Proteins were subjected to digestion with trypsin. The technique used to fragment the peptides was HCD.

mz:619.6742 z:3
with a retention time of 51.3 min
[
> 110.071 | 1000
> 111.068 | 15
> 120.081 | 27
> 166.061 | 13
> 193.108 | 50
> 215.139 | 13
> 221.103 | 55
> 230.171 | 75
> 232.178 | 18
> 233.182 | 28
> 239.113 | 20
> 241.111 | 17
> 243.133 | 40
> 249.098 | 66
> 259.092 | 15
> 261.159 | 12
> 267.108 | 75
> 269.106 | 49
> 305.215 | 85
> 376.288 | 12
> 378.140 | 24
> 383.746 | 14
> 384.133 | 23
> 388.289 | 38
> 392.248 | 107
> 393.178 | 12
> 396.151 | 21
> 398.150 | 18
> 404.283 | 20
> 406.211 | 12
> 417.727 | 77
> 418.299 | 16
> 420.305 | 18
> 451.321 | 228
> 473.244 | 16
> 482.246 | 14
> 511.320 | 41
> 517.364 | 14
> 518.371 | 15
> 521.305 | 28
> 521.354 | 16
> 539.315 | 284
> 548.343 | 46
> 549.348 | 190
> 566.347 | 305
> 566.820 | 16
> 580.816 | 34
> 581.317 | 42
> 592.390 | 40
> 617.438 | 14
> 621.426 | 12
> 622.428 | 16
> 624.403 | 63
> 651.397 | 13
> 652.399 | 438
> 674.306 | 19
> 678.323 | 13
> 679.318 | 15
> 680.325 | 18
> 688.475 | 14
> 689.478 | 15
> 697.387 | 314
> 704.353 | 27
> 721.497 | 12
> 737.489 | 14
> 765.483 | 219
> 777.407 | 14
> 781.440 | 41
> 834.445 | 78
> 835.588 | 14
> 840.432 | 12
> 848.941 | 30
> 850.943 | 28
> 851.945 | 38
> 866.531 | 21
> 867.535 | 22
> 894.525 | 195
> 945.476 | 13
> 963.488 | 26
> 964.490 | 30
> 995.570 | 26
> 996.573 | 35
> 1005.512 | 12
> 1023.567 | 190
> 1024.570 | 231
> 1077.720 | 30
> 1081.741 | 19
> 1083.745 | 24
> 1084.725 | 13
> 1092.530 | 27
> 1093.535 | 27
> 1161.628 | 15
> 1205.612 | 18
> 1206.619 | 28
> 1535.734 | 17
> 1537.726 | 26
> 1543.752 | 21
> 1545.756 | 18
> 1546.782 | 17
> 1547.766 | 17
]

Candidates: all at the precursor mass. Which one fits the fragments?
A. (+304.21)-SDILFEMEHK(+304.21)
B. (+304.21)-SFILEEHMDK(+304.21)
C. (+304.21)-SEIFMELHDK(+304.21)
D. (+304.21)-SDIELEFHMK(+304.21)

B.

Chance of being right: 99%
Marked peaks:
451.32,y1
566.35,y2
697.39,y3
834.45,y4
417.73,y4^2
963.49,y5
482.25,y5^2
1092.53,y6
1205.61,y7
392.25,b1
539.32,b2
652.40,b3
765.48,b4
894.53,b5
1023.57,b6
580.82,b7^2
945.48,y5-H2O
473.24,y5-H2O^2
521.31,b2-H2O
511.32,a2
624.40,a3
737.49,a4
866.53,a5
995.57,a6
215.14,LE-CO internal
239.11,EH-CO internal
241.11,HM-CO internal
243.13,LE internal
249.10,EH-H2O internal
259.09,EE internal
261.16,FI internal
267.11,EH internal
269.11,HM internal
378.14,EEH-H2O internal
384.13,HMD internal
396.15,EEH internal
398.15,EHM internal
110.07,imm. H
120.08,imm. F
305.22,tag ion
581.32,b7^2+i
867.54,a5+i
964.49,y5+i
1024.57,b6+i
1093.54,y6+i